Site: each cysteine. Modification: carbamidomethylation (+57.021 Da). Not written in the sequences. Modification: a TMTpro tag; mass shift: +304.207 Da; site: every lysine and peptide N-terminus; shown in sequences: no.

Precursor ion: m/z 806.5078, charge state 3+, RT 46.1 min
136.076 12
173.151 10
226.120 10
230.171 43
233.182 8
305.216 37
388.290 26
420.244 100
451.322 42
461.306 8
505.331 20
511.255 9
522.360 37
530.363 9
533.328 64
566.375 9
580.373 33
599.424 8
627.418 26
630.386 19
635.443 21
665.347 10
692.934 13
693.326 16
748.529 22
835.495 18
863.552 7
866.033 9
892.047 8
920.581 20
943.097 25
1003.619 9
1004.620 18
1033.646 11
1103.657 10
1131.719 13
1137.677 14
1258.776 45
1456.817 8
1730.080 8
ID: DLPPKPQLGDLLAK - secure, 99%
Modifications: only the fixed ones; Formula: C93[13C]21H192N20[15N]6O29; Calculated mass: 2416.4875 Da; Precursor error: +5.8 ppm; Explained intensity: 70%; Bonds covered: 11 of 13; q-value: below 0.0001; Organism: Mus musculus; Measured neutral mass: 2416.502 Da; Order taken from the database: P4-K5, P6-Q7
Fragment matches: 226.12 [PQ internal], 305.22 [tag ion], 420.24 [b1+], 451.32 [y1+], 505.33 [a2+], 511.26 [PQLGD internal], 522.36 [y2+], 530.36 [PK internal], 533.33 [b2+], 580.37 [b5++], 627.42 [PPK internal], 630.39 [b3+], 635.44 [y3+], 692.93 [b7++], 748.53 [y4+], 835.50 [b10++], 863.55 [y5+], 892.05 [b11++], 920.58 [y6+], 943.10 [y12++], 1258.78 [y9+]

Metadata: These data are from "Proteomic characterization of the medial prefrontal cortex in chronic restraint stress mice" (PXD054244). The sample is from Mus musculus. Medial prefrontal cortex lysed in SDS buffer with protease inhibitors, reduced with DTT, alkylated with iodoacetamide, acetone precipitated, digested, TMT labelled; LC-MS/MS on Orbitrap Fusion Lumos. Conditions of this sample: material: medial prefrontal cortex. The sample was digested using trypsin. Recorded on Orbitrap Fusion Lumos.